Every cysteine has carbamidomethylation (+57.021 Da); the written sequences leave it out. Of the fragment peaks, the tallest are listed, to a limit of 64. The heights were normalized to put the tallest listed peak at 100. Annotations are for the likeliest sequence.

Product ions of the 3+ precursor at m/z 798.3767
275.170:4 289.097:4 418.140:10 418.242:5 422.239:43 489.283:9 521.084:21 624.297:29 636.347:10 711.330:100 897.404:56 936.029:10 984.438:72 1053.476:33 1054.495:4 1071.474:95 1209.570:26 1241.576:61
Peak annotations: y3 +GAK at 275.170, y4 +F at 422.239, y6 +SD at 624.297, y7 +S at 711.330, y8 +W at 897.404, y9 +S at 984.438, y10 +S at 1071.474, y12 +GL at 1241.576, b4 at 418.242, b5 +A at 489.283, b6 +F at 636.347, b9 +CQE at 1053.476, b11 +VG at 1209.570, CQ internal at 289.097, CQE internal at 418.140
Suggested sequence: AKFAAFCQEVGLSSWSSDFGAK, 99%
Calculated monoisotopic mass: 2392.1158 Da; Precursor mass error: -3.1 ppm; Intensity explained: 94%; Backbone bonds with an ion: 13 of 21; Protein: Uncharacterized protein (PP_5467, A0A140FW16); Protein's organism: Pseudomonas putida

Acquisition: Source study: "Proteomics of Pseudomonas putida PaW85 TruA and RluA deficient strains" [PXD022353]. Sample: Pseudomonas putida KT2440. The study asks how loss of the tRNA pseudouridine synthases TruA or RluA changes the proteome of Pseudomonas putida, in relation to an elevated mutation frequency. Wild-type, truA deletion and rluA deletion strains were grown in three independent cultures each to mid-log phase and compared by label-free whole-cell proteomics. Sample details: strain: PaW85 (KT2440 isogenic); material: whole cells; genotype: wild type; medium: M9 glucose + casamino acids; time: mid-log phase. The enzyme used for digestion was trypsin. Instrument used: LTQ Orbitrap XL.